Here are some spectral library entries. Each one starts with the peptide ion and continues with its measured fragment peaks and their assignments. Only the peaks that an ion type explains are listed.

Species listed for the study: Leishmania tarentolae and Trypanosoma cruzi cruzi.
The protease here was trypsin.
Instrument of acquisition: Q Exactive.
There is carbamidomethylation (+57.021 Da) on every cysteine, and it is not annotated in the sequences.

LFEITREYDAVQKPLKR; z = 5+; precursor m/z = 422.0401
175.118 (21) y1
233.165 (37) a2
261.159 (18) b2
303.214 (8) y2
376.744 (30) y6-NH3++
434.787 (14) y7++
470.308 (16) y8++
496.326 (10) y4-NH3
513.349 (100) y4
572.999 (22) y14+++
573.329 (29) y14+++ M+1
641.443 (22) y5
769.500 (22) y6
Confidence: 99%

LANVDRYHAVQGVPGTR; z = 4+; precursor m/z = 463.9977
157.133 (6) a2
175.119 (11) y1
185.129 (6) b2
215.624 (13) y4++
333.188 (14) y3
413.208 (6) y4-NH3
430.239 (100) y4
485.249 (41) b8++
520.764 (38) b9++
570.304 (11) b10++
634.328 (7) b11++
662.838 (16) b12++
Confidence: 90%